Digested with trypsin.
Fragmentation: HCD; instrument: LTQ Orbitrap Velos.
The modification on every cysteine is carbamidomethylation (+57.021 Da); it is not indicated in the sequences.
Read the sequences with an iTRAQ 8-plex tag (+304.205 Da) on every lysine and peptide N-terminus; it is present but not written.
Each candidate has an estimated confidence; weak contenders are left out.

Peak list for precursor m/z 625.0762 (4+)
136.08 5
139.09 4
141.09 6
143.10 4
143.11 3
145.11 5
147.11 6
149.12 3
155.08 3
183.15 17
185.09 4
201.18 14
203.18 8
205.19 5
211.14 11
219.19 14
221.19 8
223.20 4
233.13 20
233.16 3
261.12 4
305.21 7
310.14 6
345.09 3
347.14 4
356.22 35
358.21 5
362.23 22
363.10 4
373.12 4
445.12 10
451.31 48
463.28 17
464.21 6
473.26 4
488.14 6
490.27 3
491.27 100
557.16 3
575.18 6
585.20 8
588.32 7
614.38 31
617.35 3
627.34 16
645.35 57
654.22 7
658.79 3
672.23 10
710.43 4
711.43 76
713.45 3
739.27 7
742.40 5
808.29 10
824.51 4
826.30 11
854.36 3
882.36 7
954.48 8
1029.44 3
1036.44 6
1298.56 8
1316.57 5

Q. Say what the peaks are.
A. Imm-Y (136.08), internal PG (155.08), internal PL-CO (183.15), internal SP (185.09), internal PL (211.14), internal PY-CO (233.13), internal PY (261.12), whole tag (305.21), internal PPD (310.14), internal CDS-H2O (345.09), y3^2 (356.22), internal PLF (358.21), b1 (362.23), internal CDS (363.10), internal PDC (373.12), y1 (451.31), a2 (463.28), internal PGPPD (464.21), b2-H2O (473.26), internal PDCD (488.14), b2 (491.27), internal PDCDS (575.18), internal PPDCD (585.20), b3 (588.32), y2 (614.38), a4 (617.35), b4-H2O (627.34), b4 (645.35), internal PPDCDS (672.23), y3 (711.43), b5 (742.40), y4 (824.51), b7 (954.48), b10-H2O (1298.56), b10 (1316.57)

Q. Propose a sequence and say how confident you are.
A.
1) GEPGPPDCDSPLFLPYK (99%)